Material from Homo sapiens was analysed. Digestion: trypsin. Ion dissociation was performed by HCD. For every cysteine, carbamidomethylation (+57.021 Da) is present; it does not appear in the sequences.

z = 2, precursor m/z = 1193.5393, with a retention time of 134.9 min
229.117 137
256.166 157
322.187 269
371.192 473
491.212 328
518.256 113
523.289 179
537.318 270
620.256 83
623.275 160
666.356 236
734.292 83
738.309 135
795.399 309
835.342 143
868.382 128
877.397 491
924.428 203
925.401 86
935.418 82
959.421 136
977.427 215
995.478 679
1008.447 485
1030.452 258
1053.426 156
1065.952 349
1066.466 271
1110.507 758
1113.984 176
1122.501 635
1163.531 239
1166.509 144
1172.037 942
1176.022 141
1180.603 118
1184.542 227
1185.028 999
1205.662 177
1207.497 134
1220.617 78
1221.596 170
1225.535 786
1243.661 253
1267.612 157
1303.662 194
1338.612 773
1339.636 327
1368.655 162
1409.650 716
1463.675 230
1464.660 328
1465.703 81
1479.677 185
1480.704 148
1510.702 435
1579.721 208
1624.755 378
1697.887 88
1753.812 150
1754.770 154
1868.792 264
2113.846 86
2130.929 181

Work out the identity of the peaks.
| m/z | ion |
|---|---|
| 537.318 | y4 |
| 666.356 | y5 |
| 795.399 | y6 |
| 995.478 | y8 |
| 1110.507 | y9 |
| 1225.535 | y10 |
| 1338.612 | y11 |
| 1409.650 | y12 |
| 1510.702 | y13 |
| 1624.755 | y14 |
| 877.397 | y15(2+) |
| 1868.792 | y16 |
| 1008.447 | y17(2+) |
| 2130.929 | y18 |
| 1065.952 | y18(2+) |
| 1122.501 | y19(2+) |
| 256.166 | b2 |
| 371.192 | b3 |
| 518.256 | b4 |
| 977.427 | b8 |
| 868.382 | y15-18(2+) |
| 1113.984 | y19-17(2+) |
| 959.421 | b8-18 |
| 1030.452 | b9-18 |
| 1184.542 | parent-18(2+) |
| 1185.028 | parent-17(2+) |
| 229.117 | int ID |
| 491.212 | int IDFD |

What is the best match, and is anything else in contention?
[+43.0058]-VIDFDENTALDDAEEESFRK
Match probability: 0.99

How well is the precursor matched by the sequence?
We calculate m/z 1193.5377, so the error is +1.3 ppm.

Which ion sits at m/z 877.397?
For m/z 877.397, the assignment is y15(2+): the last 15 residues (ENTALDDAEEESFRK), charge 2+.

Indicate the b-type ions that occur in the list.
b2, b3, b4 and b8.

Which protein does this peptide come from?
Reticulocalbin-2 (RCN2, Q14257), residues 130 to 149.